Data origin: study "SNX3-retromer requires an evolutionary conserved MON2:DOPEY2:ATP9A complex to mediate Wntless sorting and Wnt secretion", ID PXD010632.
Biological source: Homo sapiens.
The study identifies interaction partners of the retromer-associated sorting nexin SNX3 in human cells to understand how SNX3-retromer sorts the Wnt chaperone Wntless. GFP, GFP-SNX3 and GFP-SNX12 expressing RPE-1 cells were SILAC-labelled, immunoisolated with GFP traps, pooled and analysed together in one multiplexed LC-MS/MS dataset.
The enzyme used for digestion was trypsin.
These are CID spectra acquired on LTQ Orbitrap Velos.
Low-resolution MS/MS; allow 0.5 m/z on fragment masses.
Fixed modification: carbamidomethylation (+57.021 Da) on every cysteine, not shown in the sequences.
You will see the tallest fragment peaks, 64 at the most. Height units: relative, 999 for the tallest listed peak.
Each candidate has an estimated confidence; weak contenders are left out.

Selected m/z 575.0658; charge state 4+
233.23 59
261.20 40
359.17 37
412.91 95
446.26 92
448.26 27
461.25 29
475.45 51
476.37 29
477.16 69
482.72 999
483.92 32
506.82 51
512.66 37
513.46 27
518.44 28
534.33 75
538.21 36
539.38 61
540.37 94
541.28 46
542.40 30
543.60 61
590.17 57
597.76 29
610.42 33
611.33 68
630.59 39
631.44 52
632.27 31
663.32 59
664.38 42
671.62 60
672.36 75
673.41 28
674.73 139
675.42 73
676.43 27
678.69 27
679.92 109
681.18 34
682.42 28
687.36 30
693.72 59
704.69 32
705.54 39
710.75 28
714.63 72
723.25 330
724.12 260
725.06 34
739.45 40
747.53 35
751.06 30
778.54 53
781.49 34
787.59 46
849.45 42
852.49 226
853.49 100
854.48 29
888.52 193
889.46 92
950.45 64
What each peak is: y5 = 611.33, y6 +K(+8.01) = 747.53, y14++ = 723.25, y14+++ = 482.72, b5 = 540.37, b8 +IAG = 781.49, b9 +A = 852.49, y13++ or b15-H2O++ = 674.73, b9 M+1 = 853.49
First choice: FAAHLIAGAPSEGSGALK(+8.01)PELSR(+10.01), probability 0.99
Mods: a heavy SILAC label on K18 and a heavy SILAC label on R23; Elemental formula: C89[13C]12H163N23[15N]6O31; Bond coverage: 5 of 22; Source protein: Nucleolar complex protein 3 homolog (NOC3L, Q8WTT2); Protein positions: 707-729; Organism: Homo sapiens; Measured neutral mass: 2296.234 Da; Stretches of unproven order: F1-L5, I6-G8, P10-L17, P19-R23